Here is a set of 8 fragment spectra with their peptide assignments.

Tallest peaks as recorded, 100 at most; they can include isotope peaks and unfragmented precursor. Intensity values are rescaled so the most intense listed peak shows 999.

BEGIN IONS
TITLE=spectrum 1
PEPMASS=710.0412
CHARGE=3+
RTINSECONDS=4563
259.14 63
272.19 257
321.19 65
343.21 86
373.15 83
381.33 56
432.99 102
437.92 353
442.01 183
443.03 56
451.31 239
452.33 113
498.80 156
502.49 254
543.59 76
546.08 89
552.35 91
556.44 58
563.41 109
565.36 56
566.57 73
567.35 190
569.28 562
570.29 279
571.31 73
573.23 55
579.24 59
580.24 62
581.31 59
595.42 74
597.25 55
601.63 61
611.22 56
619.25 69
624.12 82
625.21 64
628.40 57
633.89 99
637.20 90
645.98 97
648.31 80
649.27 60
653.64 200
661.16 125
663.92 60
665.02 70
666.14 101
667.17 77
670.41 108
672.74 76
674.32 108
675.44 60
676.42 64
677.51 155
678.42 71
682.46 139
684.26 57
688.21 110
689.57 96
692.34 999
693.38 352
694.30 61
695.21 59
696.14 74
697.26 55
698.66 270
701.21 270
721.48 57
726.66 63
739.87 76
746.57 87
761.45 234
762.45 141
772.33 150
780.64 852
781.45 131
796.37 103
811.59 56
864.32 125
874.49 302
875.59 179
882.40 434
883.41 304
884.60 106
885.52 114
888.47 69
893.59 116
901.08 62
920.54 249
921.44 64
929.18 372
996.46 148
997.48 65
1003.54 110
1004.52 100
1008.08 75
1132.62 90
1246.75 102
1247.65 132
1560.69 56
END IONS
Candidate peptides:
1. (+304.21)-LTELLEENPDTPEAPR (confidence 99%)
Elemental formula: C86[13C]7H151N21[15N]2O33
Precursor error: -0.1 ppm
Annotated peaks: 780.64 (b11^2) | 569.28 (y5) | 882.40 (y8) | 929.18 (b14^2) | 437.92 (b5^2) | 883.41 (y8 M+1) | 874.49 (b5) | 570.29 (y5 M+1) | 272.19 (y2) | 761.45 (b4) | 442.01 (y8^2) | 875.59 (b5 M+1) | 498.80 (y9^2) | 996.46 (y9) | 762.45 (b4 M+1) | 893.59 (b13^2) | 1003.54 (b6) | 563.41 (y10^2) | 670.41 (y6) | 796.37 (y14-H2O^2) | 1246.75 (b8) | 552.35 (y5-NH3) | 1132.62 (b7) | 343.21 (y3) | 624.12 (b8^2) | 648.31 (b3) | 997.48 (y9 M+1) | 684.26 (y12^2)

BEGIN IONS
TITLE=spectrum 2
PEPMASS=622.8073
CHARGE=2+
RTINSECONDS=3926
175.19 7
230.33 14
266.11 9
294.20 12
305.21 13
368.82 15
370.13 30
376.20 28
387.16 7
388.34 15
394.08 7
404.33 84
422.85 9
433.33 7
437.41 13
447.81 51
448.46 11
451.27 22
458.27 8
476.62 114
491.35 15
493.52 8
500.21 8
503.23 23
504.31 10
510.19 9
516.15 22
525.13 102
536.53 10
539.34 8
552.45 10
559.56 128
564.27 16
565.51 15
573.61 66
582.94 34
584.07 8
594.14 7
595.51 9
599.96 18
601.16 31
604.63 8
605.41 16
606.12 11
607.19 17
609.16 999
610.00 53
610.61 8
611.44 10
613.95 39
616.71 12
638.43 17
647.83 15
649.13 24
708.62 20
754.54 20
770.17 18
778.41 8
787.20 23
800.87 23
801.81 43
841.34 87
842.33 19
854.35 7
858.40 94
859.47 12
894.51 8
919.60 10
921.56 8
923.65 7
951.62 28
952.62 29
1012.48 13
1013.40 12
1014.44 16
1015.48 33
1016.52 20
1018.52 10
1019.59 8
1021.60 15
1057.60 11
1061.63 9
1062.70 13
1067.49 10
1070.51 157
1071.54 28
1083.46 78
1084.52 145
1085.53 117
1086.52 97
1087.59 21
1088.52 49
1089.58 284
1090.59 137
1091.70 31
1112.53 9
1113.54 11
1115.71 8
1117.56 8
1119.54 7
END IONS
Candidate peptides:
1. (+304.21)-VSFC(+45.99)APDR (confidence 90%)
Elemental formula: C47[13C]7H86N12[15N]2O15S2
Precursor error: -1.1 ppm
Annotated peaks: 1070.51 (b7) | 858.40 (b5) | 841.34 (y7) | 404.33 (b1) | 613.95 (parent-H2O^2) | 370.13 (y3-NH3) | 376.20 (a1) | 1071.54 (b7 M+1) | 787.20 (b4) | 842.33 (y7 M+1) | 859.47 (b5 M+1)

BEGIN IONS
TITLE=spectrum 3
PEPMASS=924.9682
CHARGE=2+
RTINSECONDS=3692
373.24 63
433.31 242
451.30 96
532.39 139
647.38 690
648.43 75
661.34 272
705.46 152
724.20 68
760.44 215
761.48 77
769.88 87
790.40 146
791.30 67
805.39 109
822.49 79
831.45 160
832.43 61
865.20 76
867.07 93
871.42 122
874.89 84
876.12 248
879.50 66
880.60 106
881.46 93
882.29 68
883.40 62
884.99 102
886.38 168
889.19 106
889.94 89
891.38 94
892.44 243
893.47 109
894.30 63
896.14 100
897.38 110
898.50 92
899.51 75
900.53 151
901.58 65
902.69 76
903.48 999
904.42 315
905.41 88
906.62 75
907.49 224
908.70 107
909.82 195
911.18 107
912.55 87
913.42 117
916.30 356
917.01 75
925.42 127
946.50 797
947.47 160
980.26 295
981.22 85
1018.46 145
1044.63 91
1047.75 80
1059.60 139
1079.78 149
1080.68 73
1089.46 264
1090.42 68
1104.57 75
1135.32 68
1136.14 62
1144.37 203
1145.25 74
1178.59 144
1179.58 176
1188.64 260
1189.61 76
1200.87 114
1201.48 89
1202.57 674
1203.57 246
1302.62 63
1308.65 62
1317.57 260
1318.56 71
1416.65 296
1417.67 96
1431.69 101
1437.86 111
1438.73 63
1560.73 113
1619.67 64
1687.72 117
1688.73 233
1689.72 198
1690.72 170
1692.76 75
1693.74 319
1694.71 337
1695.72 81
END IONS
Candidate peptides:
1. (+304.21)-QVDIADIENEENR (confidence 99%)
Elemental formula: C70[13C]7H126N20[15N]2O30
Precursor error: +1.8 ppm
Annotated peaks: 903.48 (y7) | 946.50 (b6) | 647.38 (b3) | 1202.57 (y10) | 916.30 (parent-H2O^2) | 904.42 (y7 M+1) | 1416.65 (y12) | 661.34 (y5) | 1089.46 (y9) | 1188.64 (b8) | 1317.57 (y11) | 1203.57 (y10 M+1) | 433.31 (b1) | 760.44 (b4) | 886.38 (y7-NH3) | 947.47 (b6 M+1) | 831.45 (b5) | 790.40 (y6) | 1018.46 (y8) | 532.39 (b2) | 1059.60 (b7) | 1560.73 (b11) | 1431.69 (b10) | 1417.67 (y12 M+1) | 761.48 (b4 M+1) | 1189.61 (b8 M+1) | 648.43 (b3 M+1) | 1318.56 (y11 M+1) | 1090.42 (y9 M+1) | 791.30 (y6 M+1) | 1302.62 (b9) | 832.43 (b5 M+1)

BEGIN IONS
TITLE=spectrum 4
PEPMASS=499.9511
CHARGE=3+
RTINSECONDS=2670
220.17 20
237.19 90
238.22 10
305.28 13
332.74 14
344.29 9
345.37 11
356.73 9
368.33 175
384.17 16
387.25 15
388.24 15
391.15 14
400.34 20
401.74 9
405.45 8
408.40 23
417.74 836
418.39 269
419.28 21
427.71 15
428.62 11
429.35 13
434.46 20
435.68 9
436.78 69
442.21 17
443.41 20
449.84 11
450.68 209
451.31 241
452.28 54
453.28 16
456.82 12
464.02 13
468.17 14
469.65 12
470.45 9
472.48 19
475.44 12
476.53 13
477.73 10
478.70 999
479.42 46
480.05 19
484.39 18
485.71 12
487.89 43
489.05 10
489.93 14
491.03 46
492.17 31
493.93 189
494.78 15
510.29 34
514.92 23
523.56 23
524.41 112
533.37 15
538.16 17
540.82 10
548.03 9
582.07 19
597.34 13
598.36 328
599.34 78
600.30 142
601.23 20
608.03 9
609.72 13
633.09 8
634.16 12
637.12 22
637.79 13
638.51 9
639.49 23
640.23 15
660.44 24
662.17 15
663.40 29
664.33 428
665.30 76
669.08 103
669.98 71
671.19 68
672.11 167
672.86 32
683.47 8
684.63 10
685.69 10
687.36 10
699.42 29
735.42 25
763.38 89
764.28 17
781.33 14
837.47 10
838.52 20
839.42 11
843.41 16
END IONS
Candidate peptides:
1. (+304.21)-M(+15.99)PDVHFK(+304.21) (confidence 99%)
Elemental formula: C56[13C]14H110N12[15N]4O17S
Precursor error: +0.5 ppm
Annotated peaks: 417.74 (y4^2) | 664.33 (b3) | 598.36 (y2) | 451.31 (y1) | 450.68 (b5^2) | 493.93 (parent-H2O^3) | 368.33 (y3^2) | 524.41 (b6^2) | 763.38 (b4) | 599.34 (y2 M+1) | 665.30 (b3 M+1) | 735.42 (y3) | 764.28 (b4 M+1)

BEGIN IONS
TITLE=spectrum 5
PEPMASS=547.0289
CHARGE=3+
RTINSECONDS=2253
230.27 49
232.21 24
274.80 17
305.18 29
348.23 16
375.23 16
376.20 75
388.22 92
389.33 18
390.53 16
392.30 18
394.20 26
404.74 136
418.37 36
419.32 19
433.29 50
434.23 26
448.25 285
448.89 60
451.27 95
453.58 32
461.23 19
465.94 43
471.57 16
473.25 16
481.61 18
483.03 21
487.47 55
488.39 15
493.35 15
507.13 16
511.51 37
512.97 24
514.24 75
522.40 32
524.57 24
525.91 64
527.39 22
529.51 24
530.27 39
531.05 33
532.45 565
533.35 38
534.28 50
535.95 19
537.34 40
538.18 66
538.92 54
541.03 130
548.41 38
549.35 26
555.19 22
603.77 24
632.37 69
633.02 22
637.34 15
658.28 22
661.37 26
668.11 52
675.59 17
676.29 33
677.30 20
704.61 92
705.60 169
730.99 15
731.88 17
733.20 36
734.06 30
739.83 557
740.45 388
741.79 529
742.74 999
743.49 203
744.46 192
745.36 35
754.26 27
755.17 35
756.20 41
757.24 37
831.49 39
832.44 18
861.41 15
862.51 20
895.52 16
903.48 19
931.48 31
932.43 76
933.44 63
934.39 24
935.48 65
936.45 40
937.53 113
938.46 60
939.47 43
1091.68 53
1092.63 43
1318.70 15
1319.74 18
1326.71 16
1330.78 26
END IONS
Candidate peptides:
1. (+304.21)-AK(+304.21)SPVPK(+304.21) (confidence 90%)
Elemental formula: C57[13C]21H134N12[15N]6O18
Precursor error: -0.1 ppm
Annotated peaks: 448.25 (b3^2) | 404.74 (b2^2) | 541.03 (parent-H2O^3) | 451.27 (y1) | 376.20 (b1) | 632.37 (y6^2) | 1091.68 (b5) | 433.29 (y1-H2O) | 1092.63 (b5 M+1) | 831.49 (y5) | 832.44 (y5 M+1)

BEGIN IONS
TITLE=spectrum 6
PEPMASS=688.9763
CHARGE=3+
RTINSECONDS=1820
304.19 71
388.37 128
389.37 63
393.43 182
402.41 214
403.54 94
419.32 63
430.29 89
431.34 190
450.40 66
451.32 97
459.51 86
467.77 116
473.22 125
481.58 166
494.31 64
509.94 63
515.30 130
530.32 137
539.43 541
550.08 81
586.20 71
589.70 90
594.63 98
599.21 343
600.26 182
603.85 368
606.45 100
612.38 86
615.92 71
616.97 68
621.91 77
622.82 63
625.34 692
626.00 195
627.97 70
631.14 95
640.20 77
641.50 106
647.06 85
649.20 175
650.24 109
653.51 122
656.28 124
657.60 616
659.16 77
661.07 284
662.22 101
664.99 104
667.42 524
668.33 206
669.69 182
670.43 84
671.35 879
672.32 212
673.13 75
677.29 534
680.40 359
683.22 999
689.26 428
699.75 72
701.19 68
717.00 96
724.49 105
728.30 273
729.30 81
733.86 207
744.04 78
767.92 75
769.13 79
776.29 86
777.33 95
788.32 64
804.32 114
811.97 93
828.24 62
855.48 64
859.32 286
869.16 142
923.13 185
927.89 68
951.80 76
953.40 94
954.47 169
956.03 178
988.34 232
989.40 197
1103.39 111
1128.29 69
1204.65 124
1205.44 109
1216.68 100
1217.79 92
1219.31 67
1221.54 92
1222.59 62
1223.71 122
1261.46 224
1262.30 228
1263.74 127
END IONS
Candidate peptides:
1. (+304.21)-STSSHGTDEMESSSYR (confidence 99%)
Elemental formula: C76[13C]7H130N22[15N]2O35S
Precursor error: +2.1 ppm
Annotated peaks: 683.22 (parent-H2O^3) | 539.43 (b8^2) | 667.42 (b4) | 603.85 (b9^2) | 599.21 (y5) | 859.32 (y7) | 728.30 (y6) | 988.34 (y8) | 1261.46 (y11) | 733.86 (b11^2) | 668.33 (b4 M+1) | 431.34 (b6^2) | 530.32 (b8-H2O^2) | 804.32 (b5) | 1103.39 (y9) | 631.14 (y11^2) | 777.33 (b12^2) | 811.97 (b13-H2O^2) | 430.29 (y7^2) | 729.30 (y6 M+1) | 699.75 (y12^2) | 855.48 (b14-H2O^2)

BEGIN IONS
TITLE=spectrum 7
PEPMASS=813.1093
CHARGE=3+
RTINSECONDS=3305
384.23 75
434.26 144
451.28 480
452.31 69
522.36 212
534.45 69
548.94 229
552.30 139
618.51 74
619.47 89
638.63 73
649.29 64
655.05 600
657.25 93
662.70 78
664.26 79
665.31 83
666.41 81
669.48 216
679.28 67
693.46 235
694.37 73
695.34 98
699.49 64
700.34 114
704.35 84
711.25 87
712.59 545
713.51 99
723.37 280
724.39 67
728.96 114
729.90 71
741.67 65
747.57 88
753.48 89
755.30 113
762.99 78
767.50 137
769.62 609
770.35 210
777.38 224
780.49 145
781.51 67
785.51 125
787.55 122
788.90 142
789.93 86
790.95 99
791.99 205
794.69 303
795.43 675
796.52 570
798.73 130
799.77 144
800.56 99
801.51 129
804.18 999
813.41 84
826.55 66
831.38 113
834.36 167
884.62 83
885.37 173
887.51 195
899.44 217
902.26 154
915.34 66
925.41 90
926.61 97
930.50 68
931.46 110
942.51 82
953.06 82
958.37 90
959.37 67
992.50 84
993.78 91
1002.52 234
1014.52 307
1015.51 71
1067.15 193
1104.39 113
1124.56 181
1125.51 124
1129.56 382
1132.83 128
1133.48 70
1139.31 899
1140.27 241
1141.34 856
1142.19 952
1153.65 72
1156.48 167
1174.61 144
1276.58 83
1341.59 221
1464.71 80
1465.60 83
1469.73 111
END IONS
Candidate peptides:
1. (+304.21)-EVMK(+304.21)PDDDETFAK(+304.21) (confidence 99%)
Elemental formula: C89[13C]21H176N18[15N]6O34S
Precursor error: +1.3 ppm
Annotated peaks: 769.62 (b8^2) | 655.05 (b6^2) | 712.59 (b7^2) | 451.28 (y1) | 1129.56 (y7) | 1014.52 (y6) | 1002.52 (y12^2) | 548.94 (b4^2) | 1341.59 (y9) | 899.44 (y5) | 669.48 (y3) | 522.36 (y2) | 887.51 (y10^2) | 834.36 (b9^2) | 434.26 (b1) | 958.37 (b11^2) | 953.06 (y11^2) | 664.26 (b3) | 1015.51 (y6 M+1) | 452.31 (y1 M+1)

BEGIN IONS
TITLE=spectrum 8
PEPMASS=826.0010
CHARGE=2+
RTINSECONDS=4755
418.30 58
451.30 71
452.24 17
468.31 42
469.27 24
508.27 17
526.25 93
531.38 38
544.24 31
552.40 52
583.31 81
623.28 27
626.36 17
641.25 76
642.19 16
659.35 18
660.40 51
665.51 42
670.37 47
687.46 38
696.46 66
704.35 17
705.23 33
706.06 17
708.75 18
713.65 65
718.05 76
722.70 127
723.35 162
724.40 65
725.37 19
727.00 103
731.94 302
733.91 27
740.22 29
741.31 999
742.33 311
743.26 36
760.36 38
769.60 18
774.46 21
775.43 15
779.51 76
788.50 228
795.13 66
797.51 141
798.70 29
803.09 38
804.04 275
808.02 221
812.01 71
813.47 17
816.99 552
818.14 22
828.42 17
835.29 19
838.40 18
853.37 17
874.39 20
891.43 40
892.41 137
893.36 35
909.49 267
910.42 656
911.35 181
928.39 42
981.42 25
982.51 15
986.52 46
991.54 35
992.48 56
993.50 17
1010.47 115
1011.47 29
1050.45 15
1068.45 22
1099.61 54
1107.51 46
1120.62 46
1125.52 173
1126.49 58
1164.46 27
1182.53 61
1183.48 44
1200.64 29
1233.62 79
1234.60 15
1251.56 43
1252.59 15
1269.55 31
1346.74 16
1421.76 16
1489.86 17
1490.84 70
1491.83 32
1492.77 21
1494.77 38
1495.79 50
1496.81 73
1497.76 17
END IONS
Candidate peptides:
1. (+304.21)-LIEYYLTK(+304.21) (confidence 90%)
Elemental formula: C67[13C]14H129N11[15N]4O20
Precursor error: -0.9 ppm
Annotated peaks: 816.99 (parent-H2O^2) | 1233.62 (y7) | 451.30 (y1) | 418.30 (b1) | 1099.61 (b6) | 552.40 (y2) | 660.40 (b3) | 986.52 (b5) | 1120.62 (y6) | 665.51 (y3) | 531.38 (b2) | 991.54 (y5) | 1200.64 (b7) | 452.24 (y1 M+1) | 1234.60 (y7 M+1)

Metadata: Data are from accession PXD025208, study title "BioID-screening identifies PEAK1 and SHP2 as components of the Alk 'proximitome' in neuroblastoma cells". The specimen is from Homo sapiens. The study used BioID proximity labelling to identify proteins near the receptor tyrosine kinase ALK in neuroblastoma cells. Cells expressing inducible ALK-BirA* fusions were stimulated with ALKAL ligands with or without the ALK inhibitor lorlatinib. Biotinylated proteins were pulled down and quantified by TMT multiplexing. Digested with trypsin. Recorded with CID fragmentation (instrument: Orbitrap Fusion Lumos). Low-resolution MS/MS; allow 0.5 m/z on fragment masses.